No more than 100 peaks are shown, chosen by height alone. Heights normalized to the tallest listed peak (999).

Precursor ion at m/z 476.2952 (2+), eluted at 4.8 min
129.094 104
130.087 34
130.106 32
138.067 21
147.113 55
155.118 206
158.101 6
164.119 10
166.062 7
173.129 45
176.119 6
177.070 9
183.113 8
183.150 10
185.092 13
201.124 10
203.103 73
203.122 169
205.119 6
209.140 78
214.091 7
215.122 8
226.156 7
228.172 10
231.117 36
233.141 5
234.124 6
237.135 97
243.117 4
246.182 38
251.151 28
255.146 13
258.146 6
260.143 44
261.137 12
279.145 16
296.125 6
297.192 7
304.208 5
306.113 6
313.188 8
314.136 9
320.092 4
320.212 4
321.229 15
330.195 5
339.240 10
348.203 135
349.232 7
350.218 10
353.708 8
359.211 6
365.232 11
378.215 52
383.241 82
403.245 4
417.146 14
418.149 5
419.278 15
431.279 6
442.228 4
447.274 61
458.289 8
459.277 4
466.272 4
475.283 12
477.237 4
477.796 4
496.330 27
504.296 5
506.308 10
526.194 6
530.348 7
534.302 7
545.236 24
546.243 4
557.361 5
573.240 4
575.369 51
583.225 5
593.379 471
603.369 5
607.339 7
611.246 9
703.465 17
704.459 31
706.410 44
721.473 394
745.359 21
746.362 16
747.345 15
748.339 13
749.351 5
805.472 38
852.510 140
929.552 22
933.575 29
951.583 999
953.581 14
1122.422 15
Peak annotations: y_1 +K at 147.11 | y_2 +V at 246.18 | y_3 +H at 383.24 | y_4 +L at 496.33 | y_5 +P at 593.38 | y_5++ at 297.19 | y_6 +K at 721.47 | y_7 +M at 852.51 | b_2 +VM at 231.12 | b_3 +K at 359.21 | b_6 +PLH at 706.41 | b_6++ at 353.71 | b_7 +V at 805.47 | b_7++ at 403.25 | y_1-NH3 at 130.09 | y_2-H2O at 228.17 | y_3-H2O at 365.23 | a_2 at 203.12 | p at 951.58 | internal HV-CO at 209.14 | internal KP at 226.16 | internal HV at 237.14 | internal LH at 251.15 | internal MK at 260.14 | internal KPL at 339.24 | internal PLH at 348.20 | internal LHV at 350.22 | internal PLHV at 447.27
Proposed peptide: VMKPLHVK
Est. probability: 99%
Competing matches: -
PTMs: none
Elemental formula: C44H78N12O9S
Calculated mass: 950.5735 Da
Matched intensity: 72%
Backbone bonds with an ion: 7 of 7
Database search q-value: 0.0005
Observed mass: 950.576 Da
Order taken from the database: none

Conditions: Proteins were subjected to digestion with trypsin. The instrument in this experiment was Q Exactive.